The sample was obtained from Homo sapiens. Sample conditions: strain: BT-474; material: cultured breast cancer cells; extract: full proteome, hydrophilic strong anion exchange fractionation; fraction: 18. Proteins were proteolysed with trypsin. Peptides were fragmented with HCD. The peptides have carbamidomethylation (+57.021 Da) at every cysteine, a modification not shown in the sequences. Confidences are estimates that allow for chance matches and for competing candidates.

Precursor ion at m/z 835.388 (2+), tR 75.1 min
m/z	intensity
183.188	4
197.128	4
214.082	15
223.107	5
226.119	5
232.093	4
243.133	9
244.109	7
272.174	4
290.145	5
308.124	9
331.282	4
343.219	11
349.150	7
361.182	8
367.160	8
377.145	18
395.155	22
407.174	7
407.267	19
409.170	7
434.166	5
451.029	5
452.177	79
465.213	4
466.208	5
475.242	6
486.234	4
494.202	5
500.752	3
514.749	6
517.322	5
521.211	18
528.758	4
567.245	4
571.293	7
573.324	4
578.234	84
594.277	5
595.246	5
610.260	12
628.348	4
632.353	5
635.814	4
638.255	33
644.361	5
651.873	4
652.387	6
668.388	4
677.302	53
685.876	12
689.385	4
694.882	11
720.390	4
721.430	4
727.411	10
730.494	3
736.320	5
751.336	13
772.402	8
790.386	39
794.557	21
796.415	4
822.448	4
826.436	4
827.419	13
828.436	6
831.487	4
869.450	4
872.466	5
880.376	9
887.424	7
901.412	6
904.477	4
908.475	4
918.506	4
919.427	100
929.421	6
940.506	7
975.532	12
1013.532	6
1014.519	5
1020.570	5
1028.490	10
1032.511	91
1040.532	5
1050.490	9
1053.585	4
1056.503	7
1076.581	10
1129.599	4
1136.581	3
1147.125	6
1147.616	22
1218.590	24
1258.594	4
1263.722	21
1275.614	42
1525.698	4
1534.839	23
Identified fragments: 919.427 y(8), 1032.511 y(9), 578.234 y(5), 452.177 b(4), 677.302 y(6), 1275.614 y(11), 790.386 y(7), 638.255 b(5), 1218.590 y(10), 395.155 b(3), 521.211 y(4), 377.145 b(3)-H2O, 214.082 b(2)-H2O, 751.336 b(6), 610.260 a(5), 880.376 b(7), 308.124 int SYG, 243.133 int IE, 361.182 y(3), 367.160 a(3), 244.109 int GW, 407.174 int YGW, 901.412 y(8)-H2O, 290.145 y(2), 494.202 int SYGW, 434.166 b(4)-H2O, 1525.698 y(13), 232.093 b(2), 1258.594 y(11)-NH3, 486.234 int GWIE
Likeliest peptide: (+43.01)-TSYGWIEIVGCADR (99%)
Formula: C72H108N20O24S
Species: Homo sapiens